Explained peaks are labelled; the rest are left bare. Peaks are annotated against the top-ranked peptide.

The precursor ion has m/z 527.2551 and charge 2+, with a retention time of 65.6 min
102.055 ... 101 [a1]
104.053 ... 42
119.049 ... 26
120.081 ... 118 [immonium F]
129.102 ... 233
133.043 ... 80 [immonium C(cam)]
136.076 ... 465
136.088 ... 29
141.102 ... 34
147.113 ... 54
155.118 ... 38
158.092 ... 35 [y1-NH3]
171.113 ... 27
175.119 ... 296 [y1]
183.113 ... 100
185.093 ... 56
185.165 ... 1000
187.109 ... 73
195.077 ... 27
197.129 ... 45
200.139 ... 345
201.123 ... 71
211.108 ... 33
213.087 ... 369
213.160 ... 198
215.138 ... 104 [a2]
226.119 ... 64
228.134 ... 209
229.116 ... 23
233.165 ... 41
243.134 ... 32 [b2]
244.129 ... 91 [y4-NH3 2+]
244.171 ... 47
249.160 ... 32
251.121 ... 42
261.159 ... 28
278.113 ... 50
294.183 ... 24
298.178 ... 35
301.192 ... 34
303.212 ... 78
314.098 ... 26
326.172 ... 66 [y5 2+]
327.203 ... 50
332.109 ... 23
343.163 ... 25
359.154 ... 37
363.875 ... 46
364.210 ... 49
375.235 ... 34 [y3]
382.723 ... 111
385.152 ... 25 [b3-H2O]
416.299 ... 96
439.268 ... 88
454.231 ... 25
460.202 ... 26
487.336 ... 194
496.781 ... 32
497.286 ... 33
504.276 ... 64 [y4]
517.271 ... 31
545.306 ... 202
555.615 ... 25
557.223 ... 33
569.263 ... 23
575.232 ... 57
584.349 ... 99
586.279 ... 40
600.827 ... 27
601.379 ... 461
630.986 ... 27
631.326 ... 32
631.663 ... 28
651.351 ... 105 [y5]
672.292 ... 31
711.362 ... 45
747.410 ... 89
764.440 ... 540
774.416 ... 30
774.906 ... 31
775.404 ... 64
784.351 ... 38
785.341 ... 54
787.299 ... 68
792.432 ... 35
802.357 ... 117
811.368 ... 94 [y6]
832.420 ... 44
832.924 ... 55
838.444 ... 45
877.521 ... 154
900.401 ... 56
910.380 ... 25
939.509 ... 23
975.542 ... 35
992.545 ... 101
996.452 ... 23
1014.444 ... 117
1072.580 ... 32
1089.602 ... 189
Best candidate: ELC[+57.0215]FESLR
Confidence in the match: probable
Error: -0.4 ppm
Intensity explained: 14%
Bonds covered: 5 of 7
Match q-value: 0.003
Measured neutral mass: 1052.496 Da
Stretches of unproven order: E1-L2, S6-L7
Further peaks fit a co-eluting peptide: VINLDKDSEPDIYNAIKR [z=4] - 213.160 (b2), 303.212 (y2), 327.203 (b3), 416.299 (y3), 487.336 (y4), 601.379 (y5), 764.440 (y6), 877.521 (y7), 992.545 (y8), 1089.602 (y9)

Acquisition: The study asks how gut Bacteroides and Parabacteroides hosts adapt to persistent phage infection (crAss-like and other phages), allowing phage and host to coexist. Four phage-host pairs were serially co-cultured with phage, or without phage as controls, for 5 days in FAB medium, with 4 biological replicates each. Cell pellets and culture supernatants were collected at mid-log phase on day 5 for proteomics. The peptides come from proteins digested with trypsin. The instrument was Orbitrap Exploris 480, and the fragmentation method was HCD.